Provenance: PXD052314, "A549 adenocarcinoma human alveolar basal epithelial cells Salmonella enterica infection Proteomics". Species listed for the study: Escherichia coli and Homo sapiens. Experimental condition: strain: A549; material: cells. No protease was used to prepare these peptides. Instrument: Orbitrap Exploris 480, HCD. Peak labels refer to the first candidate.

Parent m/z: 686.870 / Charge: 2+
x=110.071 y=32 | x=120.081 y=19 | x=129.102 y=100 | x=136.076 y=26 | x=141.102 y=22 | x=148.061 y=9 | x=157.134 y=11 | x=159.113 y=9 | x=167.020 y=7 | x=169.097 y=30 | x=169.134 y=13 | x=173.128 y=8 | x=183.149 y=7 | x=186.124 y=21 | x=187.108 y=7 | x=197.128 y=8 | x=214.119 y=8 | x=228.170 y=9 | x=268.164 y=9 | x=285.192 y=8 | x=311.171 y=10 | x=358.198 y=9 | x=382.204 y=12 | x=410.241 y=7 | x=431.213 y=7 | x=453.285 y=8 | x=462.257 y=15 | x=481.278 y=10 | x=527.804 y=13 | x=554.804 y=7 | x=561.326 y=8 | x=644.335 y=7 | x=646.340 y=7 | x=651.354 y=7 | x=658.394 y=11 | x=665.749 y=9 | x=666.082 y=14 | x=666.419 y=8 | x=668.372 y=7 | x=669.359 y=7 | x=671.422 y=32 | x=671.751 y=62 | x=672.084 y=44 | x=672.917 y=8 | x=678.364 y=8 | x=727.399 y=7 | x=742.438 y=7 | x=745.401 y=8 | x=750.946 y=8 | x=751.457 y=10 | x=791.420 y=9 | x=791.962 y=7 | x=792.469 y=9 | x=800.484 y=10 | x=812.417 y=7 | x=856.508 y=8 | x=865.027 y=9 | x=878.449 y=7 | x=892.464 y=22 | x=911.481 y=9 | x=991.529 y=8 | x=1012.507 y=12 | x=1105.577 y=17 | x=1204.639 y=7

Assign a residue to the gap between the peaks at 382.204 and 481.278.
A difference of 99.074 is observed; it matches valine (V), residue mass 99.068.

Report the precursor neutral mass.
Multiplying (m/z − 1.00728) by 2 gives a neutral mass of 1371.725 Da.

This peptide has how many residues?
Peptide length = 13 residues.

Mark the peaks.
141.102 (a2), 148.061 (y1), 169.097 (b2), 268.164 (b3), 311.171 (int. PVN), 382.204 (b4), 410.241 (int. PVNV), 431.213 (int. VTTE), 453.285 (a5), 462.257 (y4), 481.278 (b5), 554.804 (b11-H2O++), 561.326 (y5), 651.354 (y12++), 678.364 (precursor-NH3++), 791.420 (y7), 812.417 (b8), 892.464 (y8), 911.481 (b9), 991.529 (y9), 1105.577 (y10), 1204.639 (y11)

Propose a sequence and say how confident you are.
APVNVTTEVKSVE
Posterior probability: 0.99

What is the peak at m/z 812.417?
The ion at m/z 812.417 is b8, corresponding to the first 8 residues (APVNVTTE), charge 1+.